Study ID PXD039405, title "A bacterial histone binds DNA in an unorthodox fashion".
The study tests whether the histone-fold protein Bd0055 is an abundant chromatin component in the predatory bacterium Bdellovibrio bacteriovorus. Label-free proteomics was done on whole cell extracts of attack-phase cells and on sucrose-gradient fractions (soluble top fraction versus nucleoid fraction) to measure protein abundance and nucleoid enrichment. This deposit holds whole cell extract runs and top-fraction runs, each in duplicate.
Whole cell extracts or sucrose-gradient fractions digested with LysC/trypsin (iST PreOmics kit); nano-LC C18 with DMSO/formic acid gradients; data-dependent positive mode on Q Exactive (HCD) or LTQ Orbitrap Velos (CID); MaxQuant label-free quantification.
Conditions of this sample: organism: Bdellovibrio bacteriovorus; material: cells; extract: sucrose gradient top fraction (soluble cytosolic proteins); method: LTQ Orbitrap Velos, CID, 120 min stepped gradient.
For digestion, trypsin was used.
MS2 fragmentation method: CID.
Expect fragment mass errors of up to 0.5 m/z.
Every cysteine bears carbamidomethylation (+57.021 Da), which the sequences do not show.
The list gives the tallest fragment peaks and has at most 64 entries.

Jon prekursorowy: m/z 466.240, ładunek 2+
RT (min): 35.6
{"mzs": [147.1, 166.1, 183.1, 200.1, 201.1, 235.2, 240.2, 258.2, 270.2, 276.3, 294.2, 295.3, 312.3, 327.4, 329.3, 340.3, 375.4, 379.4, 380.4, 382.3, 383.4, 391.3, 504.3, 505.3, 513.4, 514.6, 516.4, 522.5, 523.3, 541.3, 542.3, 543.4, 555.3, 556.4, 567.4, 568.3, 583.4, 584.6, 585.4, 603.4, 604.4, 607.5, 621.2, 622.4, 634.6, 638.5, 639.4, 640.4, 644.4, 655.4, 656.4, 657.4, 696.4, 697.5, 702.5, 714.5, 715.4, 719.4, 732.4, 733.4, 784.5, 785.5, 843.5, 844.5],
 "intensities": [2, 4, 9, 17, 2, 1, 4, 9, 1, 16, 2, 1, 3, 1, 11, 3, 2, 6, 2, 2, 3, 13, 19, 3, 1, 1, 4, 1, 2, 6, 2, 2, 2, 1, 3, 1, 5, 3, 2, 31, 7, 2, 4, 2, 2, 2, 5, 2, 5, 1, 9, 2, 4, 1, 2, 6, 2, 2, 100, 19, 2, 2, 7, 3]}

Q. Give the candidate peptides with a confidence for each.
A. AQEVIDEK (0.99)

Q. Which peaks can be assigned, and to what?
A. 732.4 y6+, 603.4 y5+, 504.3 y4+, 733.4 y6+ isotope, 200.1 b2+, 276.3 y2+, 391.3 y3+, 329.3 b3+, 183.1 b2-NH3+, 656.4 b6+, 258.2 y2-H2O+, 843.5 y7-NH3+, 604.4 y5+ isotope, 714.5 y6-H2O+, 541.3 b5+, 639.4 b6-NH3+, 312.3 b3-NH3+, 505.3 y4+ isotope, 844.5 y7-NH3+ isotope, 657.4 b6+ isotope, 640.4 b6-NH3+ isotope, 542.3 b5+ isotope

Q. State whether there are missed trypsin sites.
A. Zero.

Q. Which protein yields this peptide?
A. Signal recognition particle protein (ffh, A0A150WJS2, Bdellovibrio bacteriovorus), residues 306 to 313.

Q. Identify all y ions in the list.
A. y2, y3, y4, y5 and y6.

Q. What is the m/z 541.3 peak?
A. At m/z 541.3 the ion is b5+, which denotes the first 5 residues (AQEVI), charge 1+.